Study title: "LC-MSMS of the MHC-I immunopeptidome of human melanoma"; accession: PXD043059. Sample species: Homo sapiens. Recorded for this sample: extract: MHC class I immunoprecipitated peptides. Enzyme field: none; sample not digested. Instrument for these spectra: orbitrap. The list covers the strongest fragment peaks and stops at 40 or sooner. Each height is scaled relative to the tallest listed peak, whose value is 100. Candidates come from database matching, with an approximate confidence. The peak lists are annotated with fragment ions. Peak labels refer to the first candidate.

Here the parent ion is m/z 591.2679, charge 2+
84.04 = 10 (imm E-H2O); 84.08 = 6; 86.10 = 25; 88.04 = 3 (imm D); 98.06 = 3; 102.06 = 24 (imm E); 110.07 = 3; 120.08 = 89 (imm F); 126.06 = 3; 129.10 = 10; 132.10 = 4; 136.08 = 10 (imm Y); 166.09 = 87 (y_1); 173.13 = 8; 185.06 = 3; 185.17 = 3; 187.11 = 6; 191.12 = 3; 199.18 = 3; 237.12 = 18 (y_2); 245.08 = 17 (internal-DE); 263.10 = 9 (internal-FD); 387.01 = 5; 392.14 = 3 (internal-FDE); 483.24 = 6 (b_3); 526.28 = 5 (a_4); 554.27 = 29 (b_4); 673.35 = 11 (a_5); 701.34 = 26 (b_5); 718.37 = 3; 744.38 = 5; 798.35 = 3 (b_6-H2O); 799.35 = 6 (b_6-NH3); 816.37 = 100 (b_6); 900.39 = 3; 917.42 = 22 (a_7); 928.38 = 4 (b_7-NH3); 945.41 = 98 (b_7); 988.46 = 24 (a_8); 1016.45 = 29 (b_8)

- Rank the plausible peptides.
  RYYAFDEAF
Confidence: 0.99
Other possibilities: none in contention

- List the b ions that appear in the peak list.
  b3, b4, b5, b6, b7 and b8.